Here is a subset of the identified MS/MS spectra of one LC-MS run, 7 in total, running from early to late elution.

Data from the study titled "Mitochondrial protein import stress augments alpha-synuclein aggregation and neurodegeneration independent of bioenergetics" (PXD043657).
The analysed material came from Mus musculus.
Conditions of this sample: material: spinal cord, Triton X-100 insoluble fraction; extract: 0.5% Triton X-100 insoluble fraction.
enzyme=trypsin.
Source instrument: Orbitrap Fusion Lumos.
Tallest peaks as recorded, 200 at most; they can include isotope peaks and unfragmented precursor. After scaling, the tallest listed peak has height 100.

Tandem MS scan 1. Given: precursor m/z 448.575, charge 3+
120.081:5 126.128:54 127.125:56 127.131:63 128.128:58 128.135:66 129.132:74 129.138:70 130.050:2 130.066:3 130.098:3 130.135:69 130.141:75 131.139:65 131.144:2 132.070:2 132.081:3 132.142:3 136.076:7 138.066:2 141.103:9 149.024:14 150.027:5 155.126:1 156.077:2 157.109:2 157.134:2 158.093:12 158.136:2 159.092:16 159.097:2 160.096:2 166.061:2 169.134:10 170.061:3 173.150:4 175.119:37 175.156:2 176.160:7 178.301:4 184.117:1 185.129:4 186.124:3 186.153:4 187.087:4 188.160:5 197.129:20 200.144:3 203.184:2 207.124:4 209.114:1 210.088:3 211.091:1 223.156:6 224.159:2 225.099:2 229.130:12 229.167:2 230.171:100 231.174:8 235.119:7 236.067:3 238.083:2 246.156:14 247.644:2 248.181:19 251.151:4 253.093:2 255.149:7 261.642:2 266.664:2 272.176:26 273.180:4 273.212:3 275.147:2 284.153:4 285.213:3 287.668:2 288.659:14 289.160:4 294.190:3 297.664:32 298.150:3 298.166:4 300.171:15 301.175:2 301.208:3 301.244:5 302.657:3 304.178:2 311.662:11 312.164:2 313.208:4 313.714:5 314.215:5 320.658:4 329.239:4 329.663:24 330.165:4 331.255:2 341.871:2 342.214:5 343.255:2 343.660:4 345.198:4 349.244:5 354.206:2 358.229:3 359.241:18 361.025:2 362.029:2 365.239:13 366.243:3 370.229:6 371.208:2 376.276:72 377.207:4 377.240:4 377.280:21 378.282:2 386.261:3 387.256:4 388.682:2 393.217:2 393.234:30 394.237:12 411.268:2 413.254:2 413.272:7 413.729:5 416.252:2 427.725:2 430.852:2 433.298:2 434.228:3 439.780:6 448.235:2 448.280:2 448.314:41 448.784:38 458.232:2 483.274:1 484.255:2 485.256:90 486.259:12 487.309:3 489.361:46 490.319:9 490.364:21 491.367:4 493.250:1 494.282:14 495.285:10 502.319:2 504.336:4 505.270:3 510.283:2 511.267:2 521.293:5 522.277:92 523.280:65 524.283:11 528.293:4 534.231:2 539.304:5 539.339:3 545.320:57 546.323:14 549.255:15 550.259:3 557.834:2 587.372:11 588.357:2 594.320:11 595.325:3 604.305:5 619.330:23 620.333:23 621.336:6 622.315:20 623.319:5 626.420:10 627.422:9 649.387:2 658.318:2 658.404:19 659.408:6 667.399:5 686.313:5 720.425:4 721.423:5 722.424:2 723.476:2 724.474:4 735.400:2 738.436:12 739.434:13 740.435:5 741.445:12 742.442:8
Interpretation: [+229.1629]-M[+15.9949]GDHLWIAR, secure
What each peak is:
ion	m/z
y1	175.119
y2	246.156
y3	359.241
y4	545.320
y5	658.404
y8 2+	484.255
b1	377.207
b2	434.228
b3	549.255
b4	686.313
b4 2+	343.660
y1-H2O	157.109
y1-NH3	158.093
y2-NH3	229.130
y3-NH3	342.214
y4-NH3	528.293
b2-CH4SO	370.229
b3-CH4SO	485.256
b4-CH4SO	622.315
b5-CH4SO	735.400
a4	658.318
imm(W)	159.092
tag ion	230.171
reporter ion	126.128
reporter ion	127.125
reporter ion	127.131
reporter ion	128.128
reporter ion	128.135
reporter ion	129.132
reporter ion	129.138
reporter ion	130.135
reporter ion	130.141
reporter ion	131.139
reporter ion	131.144
y1-NH3 iso1	159.097
imm(W) iso1	160.096
tag ion iso1	231.174
b3-CH4SO iso1	486.259
y4 iso1	546.323
b3 iso1	550.259
b4-CH4SO iso1	623.319
y5 iso1	659.408

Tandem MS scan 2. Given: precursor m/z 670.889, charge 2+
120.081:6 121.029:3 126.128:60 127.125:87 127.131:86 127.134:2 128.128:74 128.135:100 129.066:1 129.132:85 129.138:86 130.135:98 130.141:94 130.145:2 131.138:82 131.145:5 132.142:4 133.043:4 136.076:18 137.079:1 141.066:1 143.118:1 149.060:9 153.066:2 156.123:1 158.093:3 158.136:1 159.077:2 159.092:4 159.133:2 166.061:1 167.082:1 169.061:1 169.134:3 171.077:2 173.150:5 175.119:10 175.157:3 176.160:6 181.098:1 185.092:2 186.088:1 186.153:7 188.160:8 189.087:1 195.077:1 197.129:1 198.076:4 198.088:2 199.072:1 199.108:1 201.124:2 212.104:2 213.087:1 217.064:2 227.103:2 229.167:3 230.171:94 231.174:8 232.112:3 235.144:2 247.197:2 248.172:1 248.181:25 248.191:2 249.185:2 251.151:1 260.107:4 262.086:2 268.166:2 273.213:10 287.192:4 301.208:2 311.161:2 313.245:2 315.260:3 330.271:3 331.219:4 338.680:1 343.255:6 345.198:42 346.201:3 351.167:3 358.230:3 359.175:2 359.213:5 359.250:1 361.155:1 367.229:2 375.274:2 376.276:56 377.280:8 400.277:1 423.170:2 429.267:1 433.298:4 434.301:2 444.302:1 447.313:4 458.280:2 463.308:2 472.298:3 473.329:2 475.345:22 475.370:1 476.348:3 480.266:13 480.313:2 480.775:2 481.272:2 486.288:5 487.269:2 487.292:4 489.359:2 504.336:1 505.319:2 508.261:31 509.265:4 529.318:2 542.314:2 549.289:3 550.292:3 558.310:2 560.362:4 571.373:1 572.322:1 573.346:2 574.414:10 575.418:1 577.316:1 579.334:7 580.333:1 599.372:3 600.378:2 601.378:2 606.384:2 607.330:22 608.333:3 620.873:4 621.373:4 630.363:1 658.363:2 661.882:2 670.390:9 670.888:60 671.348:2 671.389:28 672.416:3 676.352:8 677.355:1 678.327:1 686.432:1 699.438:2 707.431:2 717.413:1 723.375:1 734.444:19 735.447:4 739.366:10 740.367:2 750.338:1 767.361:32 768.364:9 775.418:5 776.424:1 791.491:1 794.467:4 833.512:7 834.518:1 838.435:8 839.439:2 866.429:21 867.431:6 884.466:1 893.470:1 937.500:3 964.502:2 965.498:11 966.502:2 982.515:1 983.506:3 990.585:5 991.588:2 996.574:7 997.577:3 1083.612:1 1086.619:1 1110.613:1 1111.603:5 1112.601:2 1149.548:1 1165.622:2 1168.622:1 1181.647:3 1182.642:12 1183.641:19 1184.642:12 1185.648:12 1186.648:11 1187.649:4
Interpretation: [+229.1629]-DYVC[+57.0215]VVK[+229.1629], secure
What each peak is:
ion	m/z
y1	376.276
y2	475.345
y3	574.414
y4	734.444
y5	833.512
y6	996.574
b1	345.198
b2	508.261
b3	607.330
b4	767.361
b5	866.429
b6	965.498
y1-NH3	359.250
y4-NH3	717.413
y4-NH3 2+	359.213
a2	480.266
a3	579.334
a4	739.366
a5	838.435
a6	937.500
parent-H2O 2+	661.882
parent 2+	670.888
int VC[+57.0215]-CO	232.112
int VC[+57.0215]	260.107
int VC[+57.0215]V	359.175
int YVC[+57.0215]	423.170
imm(C(cam))	133.043
imm(Y)	136.076
tag ion	230.171
reporter ion	126.128
reporter ion	127.125
reporter ion	127.131
reporter ion	127.134
reporter ion	128.128
reporter ion	128.135
reporter ion	129.132
reporter ion	129.138
reporter ion	130.135
reporter ion	130.141
reporter ion	130.145
reporter ion	131.138
reporter ion	131.145
reporter ion iso1	132.142
imm(Y) iso1	137.079
tag ion iso1	231.174
b1 iso1	346.201
y1 iso1	377.280
y2 iso1	476.348
a2 iso1	481.272
b2 iso1	509.265
y3 iso1	575.418
a3 iso1	580.333
b3 iso1	608.333
parent 2+ iso1	671.389
y4 iso1	735.447
a4 iso1	740.367
b4 iso1	768.364
y5 iso1	834.518
a5 iso1	839.439
b5 iso1	867.431
b6 iso1	966.502
y6 iso1	997.577

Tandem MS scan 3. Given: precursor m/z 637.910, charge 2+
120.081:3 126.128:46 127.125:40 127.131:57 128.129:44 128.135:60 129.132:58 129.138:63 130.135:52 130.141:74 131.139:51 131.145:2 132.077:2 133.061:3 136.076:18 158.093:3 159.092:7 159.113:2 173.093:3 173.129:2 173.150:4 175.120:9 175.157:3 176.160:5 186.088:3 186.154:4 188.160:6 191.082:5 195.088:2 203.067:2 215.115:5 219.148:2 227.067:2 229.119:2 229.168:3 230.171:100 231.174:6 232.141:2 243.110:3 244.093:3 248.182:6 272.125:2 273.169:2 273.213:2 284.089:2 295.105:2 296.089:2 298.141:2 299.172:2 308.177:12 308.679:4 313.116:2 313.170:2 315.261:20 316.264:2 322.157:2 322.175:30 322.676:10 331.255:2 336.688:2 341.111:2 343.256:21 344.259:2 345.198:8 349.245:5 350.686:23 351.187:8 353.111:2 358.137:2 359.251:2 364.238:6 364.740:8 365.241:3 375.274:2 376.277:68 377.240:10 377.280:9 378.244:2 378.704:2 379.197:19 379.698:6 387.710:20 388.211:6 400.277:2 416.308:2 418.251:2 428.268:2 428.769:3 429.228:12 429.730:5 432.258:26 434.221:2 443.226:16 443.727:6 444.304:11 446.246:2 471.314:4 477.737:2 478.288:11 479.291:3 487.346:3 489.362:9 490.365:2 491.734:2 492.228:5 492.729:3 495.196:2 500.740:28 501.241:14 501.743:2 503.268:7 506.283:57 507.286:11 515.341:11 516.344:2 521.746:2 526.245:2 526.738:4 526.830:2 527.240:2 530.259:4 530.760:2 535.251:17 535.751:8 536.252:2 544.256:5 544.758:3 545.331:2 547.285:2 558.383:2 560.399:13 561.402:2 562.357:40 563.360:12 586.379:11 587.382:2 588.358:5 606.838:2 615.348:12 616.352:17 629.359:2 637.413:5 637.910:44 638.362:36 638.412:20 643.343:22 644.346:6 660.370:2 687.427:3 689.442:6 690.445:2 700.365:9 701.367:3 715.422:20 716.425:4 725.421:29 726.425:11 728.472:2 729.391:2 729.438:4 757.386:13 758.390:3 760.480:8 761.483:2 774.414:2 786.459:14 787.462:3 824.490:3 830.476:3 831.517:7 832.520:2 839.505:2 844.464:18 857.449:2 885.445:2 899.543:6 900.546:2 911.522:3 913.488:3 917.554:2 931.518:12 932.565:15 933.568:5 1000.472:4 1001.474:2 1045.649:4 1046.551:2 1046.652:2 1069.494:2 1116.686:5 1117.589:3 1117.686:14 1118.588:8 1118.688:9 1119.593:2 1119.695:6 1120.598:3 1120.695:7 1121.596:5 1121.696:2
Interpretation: [+229.1629]-ITAAEALK[+229.1629], secure
What each peak is:
ion	m/z
y1	376.277
y2	489.362
y3	560.399
y4	689.442
y5	760.480
y6	831.517
y7	932.565
b1	343.256
b2	444.304
b3	515.341
b4	586.379
b5	715.422
b6	786.459
b7	899.543
y1-NH3	359.251
a1	315.261
a2	416.308
a3	487.346
a4	558.383
a5	687.427
parent 2+	637.910
int AAE	272.125
tag ion	230.171
reporter ion	126.128
reporter ion	127.125
reporter ion	127.131
reporter ion	128.129
reporter ion	128.135
reporter ion	129.132
reporter ion	129.138
reporter ion	130.135
reporter ion	130.141
reporter ion	131.139
reporter ion	131.145
tag ion iso1	231.174
a1 iso1	316.264
b1 iso1	344.259
y1 iso1	377.280
y2 iso1	490.365
b3 iso1	516.344
y3 iso1	561.402
b4 iso1	587.382
parent 2+ iso1	638.412
y4 iso1	690.445
b5 iso1	716.425
y5 iso1	761.483
b6 iso1	787.462
y6 iso1	832.520
b7 iso1	900.546
y7 iso1	933.568

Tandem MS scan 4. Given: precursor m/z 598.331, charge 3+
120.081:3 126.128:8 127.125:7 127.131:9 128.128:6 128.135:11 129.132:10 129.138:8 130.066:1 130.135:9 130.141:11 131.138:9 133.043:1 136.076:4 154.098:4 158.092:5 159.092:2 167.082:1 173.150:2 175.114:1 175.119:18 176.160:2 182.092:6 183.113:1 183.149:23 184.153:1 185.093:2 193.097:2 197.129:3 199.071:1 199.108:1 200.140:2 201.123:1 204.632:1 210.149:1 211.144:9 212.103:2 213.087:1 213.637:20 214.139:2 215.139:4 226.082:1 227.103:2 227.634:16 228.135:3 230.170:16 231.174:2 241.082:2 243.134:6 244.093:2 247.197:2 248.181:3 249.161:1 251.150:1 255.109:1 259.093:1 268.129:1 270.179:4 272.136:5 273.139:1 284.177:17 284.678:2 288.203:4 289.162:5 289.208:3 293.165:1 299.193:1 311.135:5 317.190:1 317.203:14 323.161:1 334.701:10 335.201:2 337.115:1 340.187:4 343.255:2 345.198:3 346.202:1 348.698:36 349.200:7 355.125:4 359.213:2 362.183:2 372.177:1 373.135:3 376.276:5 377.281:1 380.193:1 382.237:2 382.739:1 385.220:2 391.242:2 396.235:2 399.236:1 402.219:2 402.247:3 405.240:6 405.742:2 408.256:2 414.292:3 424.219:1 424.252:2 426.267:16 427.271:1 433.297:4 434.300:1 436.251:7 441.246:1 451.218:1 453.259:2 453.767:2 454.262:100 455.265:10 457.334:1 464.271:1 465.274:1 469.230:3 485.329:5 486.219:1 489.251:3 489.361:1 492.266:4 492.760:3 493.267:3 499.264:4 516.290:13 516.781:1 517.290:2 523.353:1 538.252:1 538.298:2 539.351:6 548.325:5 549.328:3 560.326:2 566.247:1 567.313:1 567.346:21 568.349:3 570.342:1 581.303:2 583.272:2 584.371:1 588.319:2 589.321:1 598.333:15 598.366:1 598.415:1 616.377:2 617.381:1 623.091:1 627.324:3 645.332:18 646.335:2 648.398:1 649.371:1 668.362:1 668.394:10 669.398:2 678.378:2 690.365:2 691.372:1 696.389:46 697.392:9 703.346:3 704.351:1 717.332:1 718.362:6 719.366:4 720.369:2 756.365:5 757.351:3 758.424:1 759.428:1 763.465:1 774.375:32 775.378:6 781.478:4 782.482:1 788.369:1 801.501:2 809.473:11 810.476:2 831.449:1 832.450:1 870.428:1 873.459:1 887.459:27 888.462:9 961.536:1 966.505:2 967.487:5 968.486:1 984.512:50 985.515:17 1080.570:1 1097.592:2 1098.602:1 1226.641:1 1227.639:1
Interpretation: [+229.1629]-SHLELPLEENLNR, secure
What each peak is:
ion	m/z
y1	175.119
y2	289.162
y3	402.247
y4	516.290
y5	645.332
y6	774.375
y7	887.459
y8	984.512
y8 2+	492.760
y9	1097.592
y10	1226.641
b1	317.203
b2	454.262
b2 2+	227.634
b3	567.346
b3 2+	284.177
b4	696.389
b4 2+	348.698
b5	809.473
b5 2+	405.240
b6 2+	453.767
y1-NH3	158.092
y2-NH3	272.136
y3-NH3	385.220
y4-NH3	499.264
y5-H2O	627.324
y6-H2O	756.365
y6-NH3	757.351
y7-NH3	870.428
y8-H2O	966.505
y8-NH3	967.487
y9-NH3	1080.570
b2-H2O	436.251
b4-H2O	678.378
b5-H2O 2+	396.235
a2	426.267
a3	539.351
a4	668.394
a5	781.478
parent 3+	598.333
int LP-CO	183.149
int NL-CO	200.140
int LP	211.144
int LE-CO	215.139
int EN-H2O	226.082
int NL	228.135
int EE-H2O	241.082
int LE	243.134
int EN	244.093
int HL	251.150
int EE	259.093
int ELP	340.187
int EEN-H2O	355.125
int HLE-H2O	362.183
int LEE	372.177
int EEN	373.135
int HLE	380.193
int PLEE	469.230
int LEEN	486.219
int PLEEN	583.272
tag ion	230.170
reporter ion	126.128
reporter ion	127.125
reporter ion	127.131
reporter ion	128.128
reporter ion	128.135
reporter ion	129.132
reporter ion	129.138
reporter ion	130.135
reporter ion	130.141
reporter ion	131.138
int LP-CO iso1	184.153
tag ion iso1	231.174
y2-NH3 iso1	273.139
b3 2+ iso1	284.678
b4 2+ iso1	349.200
b5 2+ iso1	405.742
a2 iso1	427.271
b2 iso1	455.265
y4 iso1	517.290
b3 iso1	568.349
y5 iso1	646.335
a4 iso1	669.398
b4 iso1	697.392
y6 iso1	775.378
a5 iso1	782.482
b5 iso1	810.476
y7 iso1	888.462
y8-NH3 iso1	968.486
y8 iso1	985.515
y9 iso1	1098.602
y10 iso1	1227.639

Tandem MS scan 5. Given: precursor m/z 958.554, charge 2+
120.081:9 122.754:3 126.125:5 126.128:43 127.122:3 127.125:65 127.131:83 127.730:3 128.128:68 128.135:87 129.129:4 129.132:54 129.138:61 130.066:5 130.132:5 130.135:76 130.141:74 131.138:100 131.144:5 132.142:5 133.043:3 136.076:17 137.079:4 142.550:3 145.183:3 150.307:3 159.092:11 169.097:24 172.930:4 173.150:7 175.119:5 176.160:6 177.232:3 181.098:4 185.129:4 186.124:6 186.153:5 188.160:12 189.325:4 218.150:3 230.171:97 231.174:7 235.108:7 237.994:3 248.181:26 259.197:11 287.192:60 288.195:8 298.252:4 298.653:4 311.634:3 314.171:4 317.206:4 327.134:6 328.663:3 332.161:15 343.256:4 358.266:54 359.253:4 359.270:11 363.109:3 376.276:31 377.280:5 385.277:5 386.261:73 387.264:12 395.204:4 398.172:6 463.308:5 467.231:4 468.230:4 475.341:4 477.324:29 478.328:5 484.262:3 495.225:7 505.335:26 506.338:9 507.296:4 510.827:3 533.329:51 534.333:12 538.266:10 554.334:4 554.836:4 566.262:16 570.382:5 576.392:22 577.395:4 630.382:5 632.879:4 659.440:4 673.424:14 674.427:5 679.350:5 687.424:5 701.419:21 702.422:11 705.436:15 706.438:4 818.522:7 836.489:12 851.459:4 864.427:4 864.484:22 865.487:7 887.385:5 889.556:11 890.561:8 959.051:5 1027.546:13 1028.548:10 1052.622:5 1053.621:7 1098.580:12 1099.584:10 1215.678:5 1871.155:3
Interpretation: [+229.1629]-GVFPAYYAIEVTK[+229.1629], secure
What each peak is:
ion	m/z
y1	376.276
y2	477.324
y3	576.392
y4	705.436
y5	818.522
y6	889.556
y7	1052.622
y8	1215.678
b1	287.192
b2	386.261
b3	533.329
b4	630.382
b5	701.419
b6	864.484
b7	1027.546
b8	1098.580
y1-NH3	359.253
y4-H2O	687.424
a1	259.197
a2	358.266
a3	505.335
a5	673.424
a6	836.489
int PA	169.097
int AI	185.129
int AY	235.108
int AIE	314.171
int YY	327.134
int PAY	332.161
int AYY	398.172
int PAYY	495.225
int PAYYA	566.262
int PAYYAI	679.350
imm(F)	120.081
imm(Y)	136.076
tag ion	230.171
reporter ion	126.125
reporter ion	126.128
reporter ion	127.122
reporter ion	127.125
reporter ion	127.131
reporter ion	128.128
reporter ion	128.135
reporter ion	129.129
reporter ion	129.132
reporter ion	129.138
reporter ion	130.132
reporter ion	130.135
reporter ion	130.141
reporter ion	131.138
reporter ion	131.144
reporter ion iso1	132.142
imm(Y) iso1	137.079
tag ion iso1	231.174
b1 iso1	288.195
a2 iso1	359.270
y1 iso1	377.280
b2 iso1	387.264
y2 iso1	478.328
a3 iso1	506.338
b3 iso1	534.333
y3 iso1	577.395
a5 iso1	674.427
b5 iso1	702.422
y4 iso1	706.438
b6 iso1	865.487
y6 iso1	890.561
b7 iso1	1028.548
b8 iso1	1099.584

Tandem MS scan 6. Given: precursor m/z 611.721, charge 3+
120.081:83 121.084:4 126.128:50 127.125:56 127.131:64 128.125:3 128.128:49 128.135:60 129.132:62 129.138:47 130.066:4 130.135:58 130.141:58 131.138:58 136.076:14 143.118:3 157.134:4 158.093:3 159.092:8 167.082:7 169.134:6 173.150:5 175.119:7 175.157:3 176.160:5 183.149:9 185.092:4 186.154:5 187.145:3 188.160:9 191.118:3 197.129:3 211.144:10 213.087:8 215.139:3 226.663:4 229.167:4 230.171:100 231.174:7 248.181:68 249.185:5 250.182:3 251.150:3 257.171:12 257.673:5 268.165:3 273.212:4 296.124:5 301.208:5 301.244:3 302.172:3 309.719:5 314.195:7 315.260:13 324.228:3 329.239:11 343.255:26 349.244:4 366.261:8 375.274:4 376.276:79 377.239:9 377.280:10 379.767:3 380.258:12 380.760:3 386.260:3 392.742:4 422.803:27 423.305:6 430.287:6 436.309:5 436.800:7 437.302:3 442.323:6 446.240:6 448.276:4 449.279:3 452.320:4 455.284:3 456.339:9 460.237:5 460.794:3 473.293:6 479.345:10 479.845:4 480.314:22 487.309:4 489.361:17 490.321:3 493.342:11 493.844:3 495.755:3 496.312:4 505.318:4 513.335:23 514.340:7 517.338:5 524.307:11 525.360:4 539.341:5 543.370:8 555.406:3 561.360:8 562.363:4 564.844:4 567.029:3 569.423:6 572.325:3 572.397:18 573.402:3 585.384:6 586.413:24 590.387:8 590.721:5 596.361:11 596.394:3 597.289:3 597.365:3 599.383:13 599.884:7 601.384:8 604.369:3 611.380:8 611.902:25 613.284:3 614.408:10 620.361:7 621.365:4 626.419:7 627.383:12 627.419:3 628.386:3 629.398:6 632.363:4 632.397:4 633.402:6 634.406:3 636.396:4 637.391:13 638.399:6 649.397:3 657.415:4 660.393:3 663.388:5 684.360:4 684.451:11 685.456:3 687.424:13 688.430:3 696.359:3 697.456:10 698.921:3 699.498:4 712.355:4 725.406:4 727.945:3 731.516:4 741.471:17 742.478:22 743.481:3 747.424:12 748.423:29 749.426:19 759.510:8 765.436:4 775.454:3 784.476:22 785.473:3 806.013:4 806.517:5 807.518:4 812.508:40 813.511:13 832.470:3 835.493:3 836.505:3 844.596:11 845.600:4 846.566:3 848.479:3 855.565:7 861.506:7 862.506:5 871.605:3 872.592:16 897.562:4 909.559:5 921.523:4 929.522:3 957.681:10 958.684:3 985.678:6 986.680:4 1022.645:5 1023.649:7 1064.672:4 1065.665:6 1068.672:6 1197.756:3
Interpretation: [+229.1629]-IRFLILPDM[+15.9949]LK[+229.1629], secure
What each peak is:
ion	m/z
y1	376.276
y2	489.361
y3	636.396
y5	848.479
b1	343.255
b2 2+	250.182
b4	759.510
b4 2+	380.258
b5	872.592
b5 2+	436.800
b6	985.678
b6 2+	493.342
b8	1197.756
b8 2+	599.383
y3-CH4SO	572.397
y4-CH4SO	687.424
y5-CH4SO	784.476
y6-CH4SO	897.562
b3-NH3	629.398
b4-NH3	742.478
b5-NH3	855.565
a1	315.260
a4	731.516
a5	844.596
a6	957.681
parent-CH4SO 3+	590.387
int ILP	324.228
imm(F)	120.081
tag ion	230.171
reporter ion	126.128
reporter ion	127.125
reporter ion	127.131
reporter ion	128.125
reporter ion	128.128
reporter ion	128.135
reporter ion	129.132
reporter ion	129.138
reporter ion	130.135
reporter ion	130.141
reporter ion	131.138
imm(F) iso1	121.084
tag ion iso1	231.174
y1 iso1	377.280
b4 2+ iso1	380.760
b5 2+ iso1	437.302
b6 2+ iso1	493.844
y3-CH4SO iso1	573.402
parent-CH4SO 3+ iso1	590.721
b8 2+ iso1	599.884
y4-CH4SO iso1	688.430
b4-NH3 iso1	743.481
y5-CH4SO iso1	785.473
a5 iso1	845.600
a6 iso1	958.684
b6 iso1	986.680
Further peaks fit a co-eluting peptide: [+229.1629]-LLLDGAPLIAIHK[+229.1629] [z=3] - b2 456.339, y2 513.335, b3 569.423, y3 626.419, b4 684.451, y4 697.456, b5 741.471, b6 812.508, b7 909.559, b8 1022.645

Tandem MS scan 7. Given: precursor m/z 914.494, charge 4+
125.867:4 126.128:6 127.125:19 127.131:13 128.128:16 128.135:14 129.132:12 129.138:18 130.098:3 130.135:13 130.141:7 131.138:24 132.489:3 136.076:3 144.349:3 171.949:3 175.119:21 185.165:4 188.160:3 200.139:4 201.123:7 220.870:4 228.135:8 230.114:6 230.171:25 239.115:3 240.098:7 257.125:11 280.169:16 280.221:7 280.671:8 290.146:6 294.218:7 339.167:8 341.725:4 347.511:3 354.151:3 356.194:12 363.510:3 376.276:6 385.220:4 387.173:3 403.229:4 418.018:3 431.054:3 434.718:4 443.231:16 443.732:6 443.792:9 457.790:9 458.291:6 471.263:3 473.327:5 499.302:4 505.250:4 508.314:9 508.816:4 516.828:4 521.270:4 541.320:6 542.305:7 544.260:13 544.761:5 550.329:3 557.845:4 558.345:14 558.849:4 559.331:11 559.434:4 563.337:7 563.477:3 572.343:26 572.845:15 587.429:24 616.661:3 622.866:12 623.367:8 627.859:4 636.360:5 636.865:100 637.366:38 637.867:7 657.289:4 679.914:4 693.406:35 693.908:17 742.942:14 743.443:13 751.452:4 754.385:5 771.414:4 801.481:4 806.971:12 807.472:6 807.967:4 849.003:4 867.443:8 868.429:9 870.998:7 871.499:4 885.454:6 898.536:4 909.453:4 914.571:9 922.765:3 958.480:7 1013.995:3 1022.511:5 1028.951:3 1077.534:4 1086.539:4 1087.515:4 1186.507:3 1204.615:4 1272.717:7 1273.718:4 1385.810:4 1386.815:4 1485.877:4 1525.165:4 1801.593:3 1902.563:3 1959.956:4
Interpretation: [+229.1629]-K[+229.1629]PTETQELVQQVLSLATQDSDNPDLRDR, secure
What each peak is:
ion	m/z
y1	175.119
y2	290.146
y4	559.331
y4 2+	280.169
y6	771.414
y7	885.454
y7 2+	443.231
y9	1087.515
y9 2+	544.260
b1	587.429
b1 2+	294.218
b4 2+	457.790
b5 2+	508.314
b6 2+	572.343
b7	1272.717
b7 2+	636.865
b8	1385.810
b8 2+	693.406
b9 2+	742.942
b10 2+	806.971
b11 2+	870.998
y4-H2O	541.320
y4-NH3	542.305
y6-NH3	754.385
y7-H2O	867.443
y7-NH3	868.429
y7-NH3 2+	434.718
y11-NH3 2+	657.289
y19-NH3 2+	1077.534
b6-H2O 2+	563.337
b7-H2O 2+	627.859
a1	559.434
int VQ-CO	200.139
int LS	201.123
int VQ	228.135
int TQ	230.114
int QQ	257.125
int VQQ	356.194
int DLR	385.220
tag ion	230.171
reporter ion	126.128
reporter ion	127.125
reporter ion	127.131
reporter ion	128.128
reporter ion	128.135
reporter ion	129.132
reporter ion	129.138
reporter ion	130.135
reporter ion	130.141
reporter ion	131.138
y4 2+ iso1	280.671
y7 2+ iso1	443.732
b4 2+ iso1	458.291
b5 2+ iso1	508.816
y9 2+ iso1	544.761
b6 2+ iso1	572.845
b7 2+ iso1	637.366
b7 2+ iso2	637.867
b8 2+ iso1	693.908
b9 2+ iso1	743.443
b10 2+ iso1	807.472
b10 2+ iso2	807.967
b11 2+ iso1	871.499
b7 iso1	1273.718
b8 iso1	1386.815